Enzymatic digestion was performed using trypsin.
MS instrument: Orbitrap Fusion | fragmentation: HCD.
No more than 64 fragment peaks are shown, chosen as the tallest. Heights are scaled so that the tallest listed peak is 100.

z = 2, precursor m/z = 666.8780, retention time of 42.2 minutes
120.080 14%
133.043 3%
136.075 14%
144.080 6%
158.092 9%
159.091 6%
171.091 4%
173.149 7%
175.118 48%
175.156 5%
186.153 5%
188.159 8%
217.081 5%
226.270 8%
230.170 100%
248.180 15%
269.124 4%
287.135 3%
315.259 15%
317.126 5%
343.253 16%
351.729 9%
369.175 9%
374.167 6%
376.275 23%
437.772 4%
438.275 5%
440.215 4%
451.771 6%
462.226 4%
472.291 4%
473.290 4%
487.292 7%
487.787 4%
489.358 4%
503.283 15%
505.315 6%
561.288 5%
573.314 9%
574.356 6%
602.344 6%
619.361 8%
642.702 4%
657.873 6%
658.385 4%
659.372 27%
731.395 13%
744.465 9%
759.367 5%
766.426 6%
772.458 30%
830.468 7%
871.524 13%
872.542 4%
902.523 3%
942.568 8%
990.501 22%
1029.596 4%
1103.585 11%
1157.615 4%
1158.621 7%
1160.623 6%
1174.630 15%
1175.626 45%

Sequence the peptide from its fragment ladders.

The neutral mass is 1331.741 Da for the 2+ precursor at m/z 666.8780.

Beginning at water plus a proton (19.018), read the y ions from the C-terminus:
y1 175.118: +156.100 = R
y 462.226: +287.108 = a gap (could be T + W, in either order)
y 561.288: +99.062 = V
y 731.395: +170.107 = a gap (could be A + V, or G + L/I, in either order)
y 830.468: +99.073 = V
y 990.501: +160.033 = C(+57.02)
Going from the last y ion to the whole peptide (MH+): 342.25 = L/I with the terminal +229.16

b ions in order from the N-terminus, measured from a proton (1.007):
b1 343.253: +342.246 = L/I with the terminal +229.16
b2 503.283: +160.030 = C(+57.02)
b3 602.344: +99.061 = V
b4 659.372: +57.028 = G
b5 772.458: +113.086 = L/I
b6 871.524: +99.066 = V
b7 942.568: +71.044 = A
b8 1029.596: +87.028 = S
b9 1158.621: +129.025 = E
From the last b ion to the whole peptide (MH+, less water): 156.12 = R

The spectrum is assigned to [TMT6plex]-LC[Carbamidomethyl]VGIVASER, calculated mass 1331.743 Da. The masses do not tell L from I, so that choice is not read from the ladders.

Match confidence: 0.99
Matched peaks: 175.118 -> y1 +R, 462.226 -> y4 +ASE, 561.288 -> y5 +V, 731.395 -> y7 +GI, 830.468 -> y8 +V, 990.501 -> y9 +C[Carbamidomethyl], 343.253 -> b1 +[TMT6plex]-L, 503.283 -> b2 +C[Carbamidomethyl], 602.344 -> b3 +V, 659.372 -> b4 +G, 772.458 -> b5 +I, 871.524 -> b6 +V, 942.568 -> b7 +A, 1029.596 -> b8 +S, 1158.621 -> b9 +E, 158.092 -> y1-NH3, 287.135 -> y2-NH3, 374.167 -> y3-NH3, 315.259 -> a1, 574.356 -> a3, 744.465 -> a5, 657.873 -> precursor-H2O^2+, 317.126 -> int. C[Carbamidomethyl]VG, 133.043 -> immonium C(cam), 230.170 -> tag ion